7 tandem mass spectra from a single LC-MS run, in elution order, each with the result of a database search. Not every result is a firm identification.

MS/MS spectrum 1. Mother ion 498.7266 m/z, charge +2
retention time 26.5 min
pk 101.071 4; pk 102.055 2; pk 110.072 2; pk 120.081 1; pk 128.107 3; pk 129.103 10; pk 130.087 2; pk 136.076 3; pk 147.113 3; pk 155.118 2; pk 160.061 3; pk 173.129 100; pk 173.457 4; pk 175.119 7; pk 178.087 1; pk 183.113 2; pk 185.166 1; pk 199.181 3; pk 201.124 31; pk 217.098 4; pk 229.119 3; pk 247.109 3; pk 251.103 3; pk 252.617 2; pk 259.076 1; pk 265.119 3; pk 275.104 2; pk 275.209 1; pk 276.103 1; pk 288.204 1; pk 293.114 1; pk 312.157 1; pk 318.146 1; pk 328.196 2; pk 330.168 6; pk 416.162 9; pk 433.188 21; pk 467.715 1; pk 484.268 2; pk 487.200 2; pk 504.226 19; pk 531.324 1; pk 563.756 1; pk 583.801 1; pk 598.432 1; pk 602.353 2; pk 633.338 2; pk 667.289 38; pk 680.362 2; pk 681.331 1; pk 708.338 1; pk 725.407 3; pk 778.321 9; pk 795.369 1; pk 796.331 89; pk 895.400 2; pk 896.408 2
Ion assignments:
| m/z | ion |
|---|---|
| 102.055 | imm. E |
| 136.076 | imm. Y |
| 173.129 | a2 |
| 175.119 | y1 |
| 183.113 | b2-H2O |
| 201.124 | b2 |
| 229.119 | internal VE |
| 252.617 | y4^2 |
| 259.076 | internal PC[+58.0055] |
| 265.119 | internal EY-CO |
| 275.104 | internal EY-H2O |
| 293.114 | internal EY |
| 312.157 | b3-H2O |
| 330.168 | b3 |
| 416.162 | y3-NH3 |
| 433.188 | y3 |
| 487.200 | y4-NH3 |
| 504.226 | y4 |
| 667.289 | y5 |
| 778.321 | y6-H2O |
| 796.331 | y6 |
| 895.400 | y7 |
Peptide candidates:
1. TVEYAPC[+58.0055]R, probability 0.90

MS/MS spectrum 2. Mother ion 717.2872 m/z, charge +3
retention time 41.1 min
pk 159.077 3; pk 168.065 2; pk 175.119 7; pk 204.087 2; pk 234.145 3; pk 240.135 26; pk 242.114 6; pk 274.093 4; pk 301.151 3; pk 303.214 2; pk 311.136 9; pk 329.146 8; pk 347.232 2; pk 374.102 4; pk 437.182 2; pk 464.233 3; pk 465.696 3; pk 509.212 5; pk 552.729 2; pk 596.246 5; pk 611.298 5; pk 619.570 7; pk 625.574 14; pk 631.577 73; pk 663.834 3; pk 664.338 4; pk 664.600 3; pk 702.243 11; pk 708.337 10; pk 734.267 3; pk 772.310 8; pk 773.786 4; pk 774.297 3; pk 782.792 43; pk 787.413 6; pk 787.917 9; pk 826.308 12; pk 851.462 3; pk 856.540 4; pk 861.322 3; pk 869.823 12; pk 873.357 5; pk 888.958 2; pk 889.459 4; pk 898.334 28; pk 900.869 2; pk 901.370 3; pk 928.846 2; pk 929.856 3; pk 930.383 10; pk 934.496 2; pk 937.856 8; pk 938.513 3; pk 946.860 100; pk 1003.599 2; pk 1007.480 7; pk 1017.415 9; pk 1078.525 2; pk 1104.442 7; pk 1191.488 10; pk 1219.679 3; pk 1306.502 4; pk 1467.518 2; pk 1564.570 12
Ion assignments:
| m/z | ion |
|---|---|
| 159.077 | b2 |
| 175.119 | y1 |
| 240.135 | b3-H2O |
| 242.114 | internal PGS |
| 303.214 | y2 |
| 329.146 | internal PGSS |
| 374.102 | internal PC[+58.0055]D |
| 437.182 | y6^2 |
| 464.233 | y3 |
| 465.696 | y7^2 |
| 509.212 | y8^2 |
| 552.729 | y9^2 |
| 596.246 | y10^2 |
| 611.298 | y4 |
| 631.577 | y17^3 |
| 664.600 | y18^3 |
| 734.267 | y12^2 |
| 772.310 | y5 |
| 773.786 | y13-H2O^2 |
| 774.297 | y13-H2O^2 iso1 |
| 782.792 | y13^2 |
| 826.308 | y14^2 |
| 869.823 | y15^2 |
| 873.357 | y6 |
| 898.334 | y16^2 |
| 930.383 | y7 |
| 937.856 | y17-H2O^2 |
| 946.860 | y17^2 |
| 1017.415 | y8 |
| 1104.442 | y9 |
| 1191.488 | y10 |
| 1306.502 | y11 |
| 1467.518 | y12 |
| 1564.570 | y13 |
Peptide candidates:
1. GTVPGSSPC[+58.0055]DSSSGTC[+58.0055]FC[+58.0055]KR, probability 0.90

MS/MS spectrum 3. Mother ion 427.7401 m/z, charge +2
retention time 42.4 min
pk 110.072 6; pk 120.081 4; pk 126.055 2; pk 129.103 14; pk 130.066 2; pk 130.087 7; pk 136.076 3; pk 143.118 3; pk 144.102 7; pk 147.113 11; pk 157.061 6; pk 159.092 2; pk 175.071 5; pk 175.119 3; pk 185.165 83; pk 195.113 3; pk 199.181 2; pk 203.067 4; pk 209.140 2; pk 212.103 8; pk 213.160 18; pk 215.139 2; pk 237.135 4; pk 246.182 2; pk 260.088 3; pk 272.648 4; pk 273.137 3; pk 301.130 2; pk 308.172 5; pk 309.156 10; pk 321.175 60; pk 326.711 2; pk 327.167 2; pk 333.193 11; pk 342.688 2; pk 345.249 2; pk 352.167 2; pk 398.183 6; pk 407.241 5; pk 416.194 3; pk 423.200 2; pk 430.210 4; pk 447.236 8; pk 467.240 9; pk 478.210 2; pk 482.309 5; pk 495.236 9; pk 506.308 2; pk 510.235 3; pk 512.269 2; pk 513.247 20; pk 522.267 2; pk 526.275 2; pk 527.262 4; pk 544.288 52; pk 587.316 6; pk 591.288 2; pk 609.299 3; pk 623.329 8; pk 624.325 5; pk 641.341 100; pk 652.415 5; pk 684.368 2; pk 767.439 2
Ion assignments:
| m/z | ion |
|---|---|
| 175.119 | y1 |
| 185.165 | a2 |
| 213.160 | b2 |
| 273.137 | y5^2 |
| 407.241 | b4-H2O |
| 527.262 | y5-H2O |
| 624.325 | y6-H2O |
Peptide candidates:
1. VIPDGPTR, probability 0.80

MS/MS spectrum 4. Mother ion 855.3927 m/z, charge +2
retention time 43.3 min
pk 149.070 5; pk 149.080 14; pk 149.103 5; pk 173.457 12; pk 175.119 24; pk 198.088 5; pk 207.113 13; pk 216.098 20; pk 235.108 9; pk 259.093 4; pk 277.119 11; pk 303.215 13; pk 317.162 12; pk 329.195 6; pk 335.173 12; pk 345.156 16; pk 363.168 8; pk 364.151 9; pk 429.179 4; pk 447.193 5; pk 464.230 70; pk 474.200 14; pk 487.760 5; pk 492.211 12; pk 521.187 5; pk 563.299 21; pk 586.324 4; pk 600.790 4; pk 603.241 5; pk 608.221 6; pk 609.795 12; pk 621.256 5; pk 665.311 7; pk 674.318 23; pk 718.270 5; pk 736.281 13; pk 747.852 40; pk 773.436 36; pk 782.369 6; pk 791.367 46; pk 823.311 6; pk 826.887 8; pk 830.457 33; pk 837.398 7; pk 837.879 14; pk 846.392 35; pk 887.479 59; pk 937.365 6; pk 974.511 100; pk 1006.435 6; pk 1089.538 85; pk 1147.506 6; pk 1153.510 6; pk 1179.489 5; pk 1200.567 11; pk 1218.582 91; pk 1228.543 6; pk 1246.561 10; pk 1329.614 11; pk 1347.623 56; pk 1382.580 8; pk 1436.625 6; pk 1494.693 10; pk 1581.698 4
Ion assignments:
| m/z | ion |
|---|---|
| 175.119 | y1 |
| 198.088 | b3-H2O |
| 207.113 | internal SF-CO |
| 216.098 | b3 |
| 235.108 | internal SF |
| 259.093 | internal EE |
| 277.119 | internal FE |
| 303.215 | y2 |
| 335.173 | a4 |
| 345.156 | b4-H2O |
| 363.168 | b4 |
| 364.151 | internal SFE |
| 464.230 | y3 |
| 474.200 | b5-H2O |
| 487.760 | y9^2 |
| 492.211 | b5 |
| 521.187 | internal FEED |
| 563.299 | y4 |
| 600.790 | y11-H2O^2 |
| 603.241 | b6-H2O |
| 609.795 | y11^2 |
| 621.256 | b6 |
| 665.311 | y12-H2O^2 |
| 674.318 | y12^2 |
| 718.270 | b7-H2O |
| 736.281 | b7 |
| 747.852 | y13^2 |
| 773.436 | y6 |
| 782.369 | y14-H2O^2 |
| 791.367 | y14^2 |
| 823.311 | b8 |
| 826.887 | y15^2 |
| 830.457 | y7 |
| 846.392 | parent-H2O^2 |
| 887.479 | y8 |
| 937.365 | b10 |
| 974.511 | y9 |
| 1089.538 | y10 |
| 1200.567 | y11-H2O |
| 1218.582 | y11 |
| 1228.543 | b13-H2O |
| 1246.561 | b13 |
| 1329.614 | y12-H2O |
| 1347.623 | y12 |
| 1494.693 | y13 |
Peptide candidates:
1. GASFEEDSGGPLVC[+58.0055]KR, probability 0.90

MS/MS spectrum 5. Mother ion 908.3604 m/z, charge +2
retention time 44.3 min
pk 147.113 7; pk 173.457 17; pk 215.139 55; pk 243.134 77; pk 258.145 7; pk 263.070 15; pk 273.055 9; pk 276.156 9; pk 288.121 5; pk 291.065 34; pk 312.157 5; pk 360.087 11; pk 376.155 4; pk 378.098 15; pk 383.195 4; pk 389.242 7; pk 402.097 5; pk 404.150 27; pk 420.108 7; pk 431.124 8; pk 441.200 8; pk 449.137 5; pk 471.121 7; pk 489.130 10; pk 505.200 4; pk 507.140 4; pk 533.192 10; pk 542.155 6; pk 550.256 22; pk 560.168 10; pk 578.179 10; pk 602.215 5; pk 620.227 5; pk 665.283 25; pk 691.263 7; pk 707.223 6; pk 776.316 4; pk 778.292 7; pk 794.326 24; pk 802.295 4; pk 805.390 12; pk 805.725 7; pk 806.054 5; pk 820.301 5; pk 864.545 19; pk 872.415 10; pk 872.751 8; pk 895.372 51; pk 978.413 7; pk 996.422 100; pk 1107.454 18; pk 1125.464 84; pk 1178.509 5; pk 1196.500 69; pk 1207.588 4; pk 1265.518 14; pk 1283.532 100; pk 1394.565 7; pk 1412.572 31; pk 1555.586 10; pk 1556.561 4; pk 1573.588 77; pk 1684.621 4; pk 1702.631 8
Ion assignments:
| m/z | ion |
|---|---|
| 147.113 | y1 |
| 215.139 | a2 |
| 243.134 | b2 |
| 258.145 | y2-H2O |
| 263.070 | internal EC[+58.0055]-CO |
| 273.055 | internal EC[+58.0055]-H2O |
| 276.156 | y2 |
| 288.121 | internal ESA |
| 291.065 | internal EC[+58.0055] |
| 360.087 | internal C[+58.0055]ES-H2O |
| 376.155 | a3 |
| 378.098 | internal C[+58.0055]ES |
| 389.242 | y3 |
| 402.097 | internal EC[+58.0055]E-H2O |
| 404.150 | b3 |
| 420.108 | internal EC[+58.0055]E |
| 449.137 | internal C[+58.0055]ESA |
| 505.200 | a4 |
| 507.140 | internal EC[+58.0055]ES |
| 533.192 | b4 |
| 550.256 | y4 |
| 602.215 | b5-H2O |
| 620.227 | b5 |
| 665.283 | y5 |
| 691.263 | b6 |
| 776.316 | y6-H2O |
| 778.292 | y13-H2O^2 |
| 794.326 | y6 |
| 802.295 | b7-H2O |
| 820.301 | b7 |
| 895.372 | y7 |
| 978.413 | y8-H2O |
| 996.422 | y8 |
| 1107.454 | y9-H2O |
| 1125.464 | y9 |
| 1196.500 | y10 |
| 1265.518 | y11-H2O |
| 1283.532 | y11 |
| 1394.565 | y12-H2O |
| 1412.572 | y12 |
| 1555.586 | y13-H2O |
| 1556.561 | y13-NH3 |
| 1573.588 | y13 |
| 1684.621 | y14-H2O |
| 1702.631 | y14 |
Peptide candidates:
1. IEC[+58.0055]ESAETTEDC[+58.0055]IEK, probability 0.90

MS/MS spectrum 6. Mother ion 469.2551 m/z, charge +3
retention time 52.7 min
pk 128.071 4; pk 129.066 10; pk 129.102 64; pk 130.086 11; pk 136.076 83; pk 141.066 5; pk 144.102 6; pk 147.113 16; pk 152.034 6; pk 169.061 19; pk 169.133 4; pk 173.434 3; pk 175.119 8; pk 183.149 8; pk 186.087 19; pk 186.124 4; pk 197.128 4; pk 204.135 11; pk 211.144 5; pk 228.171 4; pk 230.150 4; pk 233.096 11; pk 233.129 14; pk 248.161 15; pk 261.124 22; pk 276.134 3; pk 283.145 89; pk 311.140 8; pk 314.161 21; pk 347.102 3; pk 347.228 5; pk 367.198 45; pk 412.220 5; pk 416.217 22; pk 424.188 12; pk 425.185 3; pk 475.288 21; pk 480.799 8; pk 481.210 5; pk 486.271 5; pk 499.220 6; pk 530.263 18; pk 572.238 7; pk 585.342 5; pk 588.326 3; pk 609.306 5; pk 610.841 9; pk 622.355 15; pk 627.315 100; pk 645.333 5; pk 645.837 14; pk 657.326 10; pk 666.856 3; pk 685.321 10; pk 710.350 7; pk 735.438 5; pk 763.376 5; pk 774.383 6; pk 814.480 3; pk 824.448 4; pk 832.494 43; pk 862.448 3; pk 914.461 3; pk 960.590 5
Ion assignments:
| m/z | ion |
|---|---|
| 129.102 | y1-H2O |
| 130.086 | y1-NH3 |
| 147.113 | y1 |
| 169.061 | b2-NH3 |
| 186.087 | b2 |
| 230.150 | y2-H2O |
| 248.161 | y2 |
| 276.134 | internal FGA |
| 347.102 | b3 |
| 347.228 | y3 |
| 475.288 | y5 |
| 480.799 | y9^2 |
| 486.271 | internal PLFGA |
| 530.263 | b10^2 |
| 585.342 | internal PLFGAV |
| 610.841 | y11^2 |
| 622.355 | y6 |
| 735.438 | y7 |
| 814.480 | y8-H2O |
| 832.494 | y8 |
| 960.590 | y9 |
Peptide candidates:
1. GQC[+58.0055]VKPLFGAVTK, probability 0.90

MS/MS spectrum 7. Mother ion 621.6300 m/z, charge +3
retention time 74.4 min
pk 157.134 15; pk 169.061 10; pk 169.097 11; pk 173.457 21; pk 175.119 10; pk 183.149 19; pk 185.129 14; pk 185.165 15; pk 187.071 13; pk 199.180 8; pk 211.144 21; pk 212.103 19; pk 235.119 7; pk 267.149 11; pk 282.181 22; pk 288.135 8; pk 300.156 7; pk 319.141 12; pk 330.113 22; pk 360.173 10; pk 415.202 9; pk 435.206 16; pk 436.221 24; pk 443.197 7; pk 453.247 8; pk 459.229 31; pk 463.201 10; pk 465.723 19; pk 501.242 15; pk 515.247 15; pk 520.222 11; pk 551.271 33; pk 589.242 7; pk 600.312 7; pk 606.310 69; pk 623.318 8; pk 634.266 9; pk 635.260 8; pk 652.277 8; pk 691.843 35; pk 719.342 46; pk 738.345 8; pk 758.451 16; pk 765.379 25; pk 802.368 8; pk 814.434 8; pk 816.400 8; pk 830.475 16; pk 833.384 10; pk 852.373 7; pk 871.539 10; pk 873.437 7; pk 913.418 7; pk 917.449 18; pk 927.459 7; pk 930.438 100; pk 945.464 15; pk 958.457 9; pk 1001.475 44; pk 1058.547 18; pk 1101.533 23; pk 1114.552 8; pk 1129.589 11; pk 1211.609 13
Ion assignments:
| m/z | ion |
|---|---|
| 157.134 | internal LA-CO |
| 169.061 | b2-H2O |
| 169.097 | internal AP |
| 183.149 | internal PL-CO |
| 185.129 | internal LA |
| 187.071 | b2 |
| 211.144 | internal PL |
| 212.103 | internal NP |
| 282.181 | internal PLA |
| 319.141 | internal FGN |
| 360.173 | y6^2 |
| 436.221 | y3 |
| 463.201 | b4-H2O |
| 465.723 | y8^2 |
| 501.242 | y9^2 |
| 520.222 | b5-H2O |
| 606.310 | y11^2 |
| 623.318 | internal PNPADK |
| 634.266 | b6-H2O |
| 652.277 | b6 |
| 691.843 | y13^2 |
| 719.342 | y6 |
| 765.379 | y14^2 |
| 833.384 | y7 |
| 913.418 | y8-NH3 |
| 930.438 | y8 |
| 1001.475 | y9 |
| 1114.552 | y10 |
| 1211.609 | y11 |
Peptide candidates:
1. EGFFGNPLAPNPADKC[+58.0055]K, probability 0.90

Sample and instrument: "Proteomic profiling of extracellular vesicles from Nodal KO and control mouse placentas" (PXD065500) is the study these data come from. Species of origin: Mus musculus. EVs from digested placenta isolated by size exclusion chromatography; proteins stacked in SDS-PAGE gel band, reduced, alkylated, trypsin digested; nanoLC EASY-Spray C18, 3 h gradient, Orbitrap Fusion, HCD. Conditions of this sample: material: placental extracellular vesicles; time: embryonic day 10.5; extract: size exclusion chromatography EVs, gel band. Proteolysis: trypsin. Instrument: Orbitrap Fusion.